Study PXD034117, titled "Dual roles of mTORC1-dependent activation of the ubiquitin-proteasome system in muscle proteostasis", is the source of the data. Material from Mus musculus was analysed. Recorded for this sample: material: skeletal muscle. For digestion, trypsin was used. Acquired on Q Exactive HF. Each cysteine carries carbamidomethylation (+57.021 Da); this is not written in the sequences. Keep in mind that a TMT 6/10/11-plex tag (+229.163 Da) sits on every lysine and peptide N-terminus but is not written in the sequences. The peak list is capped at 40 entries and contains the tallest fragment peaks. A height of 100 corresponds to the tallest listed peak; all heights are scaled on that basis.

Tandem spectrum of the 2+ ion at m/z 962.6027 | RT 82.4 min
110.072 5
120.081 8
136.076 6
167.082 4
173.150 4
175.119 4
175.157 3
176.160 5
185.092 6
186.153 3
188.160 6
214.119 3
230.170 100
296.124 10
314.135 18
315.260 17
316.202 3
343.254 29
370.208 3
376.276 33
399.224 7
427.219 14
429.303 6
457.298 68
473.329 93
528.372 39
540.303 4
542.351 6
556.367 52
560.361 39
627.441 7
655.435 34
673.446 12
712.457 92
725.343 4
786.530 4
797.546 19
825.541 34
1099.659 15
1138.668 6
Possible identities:
1. LNVVGIPSEIISPK | 99%
Molecular formula: C83[13C]8H156N18[15N]2O24 | Organism: Mus musculus | Residues whose order the peaks leave open: P7-E9
What each peak is:
- y1, 376.276
- y2, 473.329
- y3, 560.361
- y4, 673.446
- y5, 786.530
- y8, 1099.659
- b1, 343.254
- b2, 457.298
- b3, 556.367
- b4, 655.435
- b5, 712.457
- b6, 825.541
- b9, 1138.668
- y3-H2O, 542.351
- a1, 315.260
- a2, 429.303
- a3, 528.372
- a4, 627.441
- a6, 797.546
- int. PS-H2O, 167.082
- int. PS, 185.092
- int. NV, 214.119
- int. PSE-H2O, 296.124
- int. PSE, 314.135
- int. NVVG, 370.208
- int. IPSE, 427.219
- int. PSEII, 540.303
- tag ion, 230.170